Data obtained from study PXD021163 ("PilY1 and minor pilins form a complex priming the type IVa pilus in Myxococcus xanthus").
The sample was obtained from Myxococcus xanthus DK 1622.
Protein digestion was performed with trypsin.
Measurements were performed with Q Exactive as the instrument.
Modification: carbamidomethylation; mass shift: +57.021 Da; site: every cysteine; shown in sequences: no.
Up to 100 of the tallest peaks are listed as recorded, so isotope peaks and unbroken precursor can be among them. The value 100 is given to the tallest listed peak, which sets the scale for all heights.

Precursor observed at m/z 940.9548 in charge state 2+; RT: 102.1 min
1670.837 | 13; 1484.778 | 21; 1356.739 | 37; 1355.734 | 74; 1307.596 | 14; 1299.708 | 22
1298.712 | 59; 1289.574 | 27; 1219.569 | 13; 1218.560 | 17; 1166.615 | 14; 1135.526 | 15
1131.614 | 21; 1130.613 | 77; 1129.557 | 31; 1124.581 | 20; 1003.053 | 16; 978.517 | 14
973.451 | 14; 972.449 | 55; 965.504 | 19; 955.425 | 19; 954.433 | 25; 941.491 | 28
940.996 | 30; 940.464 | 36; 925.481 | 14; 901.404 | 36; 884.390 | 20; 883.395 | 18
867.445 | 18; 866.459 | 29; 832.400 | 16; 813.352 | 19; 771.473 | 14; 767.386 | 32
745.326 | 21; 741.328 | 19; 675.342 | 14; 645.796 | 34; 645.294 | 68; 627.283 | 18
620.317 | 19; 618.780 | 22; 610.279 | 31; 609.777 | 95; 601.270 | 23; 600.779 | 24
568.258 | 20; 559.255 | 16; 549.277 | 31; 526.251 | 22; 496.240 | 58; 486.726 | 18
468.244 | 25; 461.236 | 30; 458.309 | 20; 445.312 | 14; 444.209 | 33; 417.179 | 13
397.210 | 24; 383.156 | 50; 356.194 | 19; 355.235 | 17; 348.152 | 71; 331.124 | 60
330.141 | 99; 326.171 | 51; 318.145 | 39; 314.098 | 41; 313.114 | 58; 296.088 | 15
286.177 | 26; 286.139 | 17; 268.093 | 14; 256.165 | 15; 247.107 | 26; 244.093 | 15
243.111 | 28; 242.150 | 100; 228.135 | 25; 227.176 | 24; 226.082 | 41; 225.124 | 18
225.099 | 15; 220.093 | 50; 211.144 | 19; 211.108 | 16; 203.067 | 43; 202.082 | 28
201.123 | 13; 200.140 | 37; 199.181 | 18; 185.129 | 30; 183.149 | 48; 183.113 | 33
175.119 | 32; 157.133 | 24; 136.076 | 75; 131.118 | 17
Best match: QVDGLMDAAAYTALLQNS
Estimated confidence: probable, 90%
Elemental formula: C80H129N21O29S
Calculated monoisotopic mass: 1879.8986 Da
Mass error: -1.9 ppm
Explained intensity: 35%
Bonds covered: 7 of 17
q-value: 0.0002
Organism: Myxococcus xanthus
Measured neutral mass: 1879.895 Da
Fragment assignments:
mz,ion
220.093,y(2) +NS
348.152,y(3) +Q
461.236,y(4) +L
228.135,b(2) +QV
901.404,b(9)
972.449,b(10) +A
1307.596,b(13) +YTA
202.082,y(2)-H2O
203.067,y(2)-NH3
330.141,y(3)-H2O
331.124,y(3)-NH3
444.209,y(4)-NH3
211.108,b(2)-NH3
383.156,b(4)-NH3
496.240,b(5)-NH3
627.283,b(6)-NH3
741.328,b(7)-H2O
813.352,b(8)-NH3
883.395,b(9)-H2O
884.390,b(9)-NH3
954.433,b(10)-H2O
955.425,b(10)-NH3
1218.560,b(12)-H2O
200.140,a(2)
286.139,internal DGL
286.177,internal TAL
355.235,internal LLQ
356.194,internal LQN
417.179,internal DGLM
136.076,imm(Y)
973.451,b(10) isotope
1219.569,b(12)-H2O isotope